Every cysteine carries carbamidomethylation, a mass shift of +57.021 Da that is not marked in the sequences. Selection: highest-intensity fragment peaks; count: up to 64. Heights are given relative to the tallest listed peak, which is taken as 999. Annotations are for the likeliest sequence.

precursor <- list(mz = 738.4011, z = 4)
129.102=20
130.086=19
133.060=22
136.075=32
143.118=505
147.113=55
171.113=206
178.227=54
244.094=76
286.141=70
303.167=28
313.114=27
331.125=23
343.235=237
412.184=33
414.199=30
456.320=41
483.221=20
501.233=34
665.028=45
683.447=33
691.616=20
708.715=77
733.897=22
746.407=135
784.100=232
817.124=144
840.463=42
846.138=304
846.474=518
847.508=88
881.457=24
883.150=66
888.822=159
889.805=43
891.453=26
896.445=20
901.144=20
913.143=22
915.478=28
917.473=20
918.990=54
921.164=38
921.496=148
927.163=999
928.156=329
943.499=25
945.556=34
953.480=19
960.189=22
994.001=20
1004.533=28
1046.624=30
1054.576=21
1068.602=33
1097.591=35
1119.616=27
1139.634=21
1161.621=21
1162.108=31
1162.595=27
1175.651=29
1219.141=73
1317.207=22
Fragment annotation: -
Assignment: none found

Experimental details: The sample under study is from Mus musculus. Sample conditions: strain: MIN6; material: small extracellular vesicles from beta cells; treatment: pro-inflammatory cytokines. Digestion was done with trypsin. Spectra were acquired by HCD fragmentation; the instrument was Orbitrap Fusion Lumos.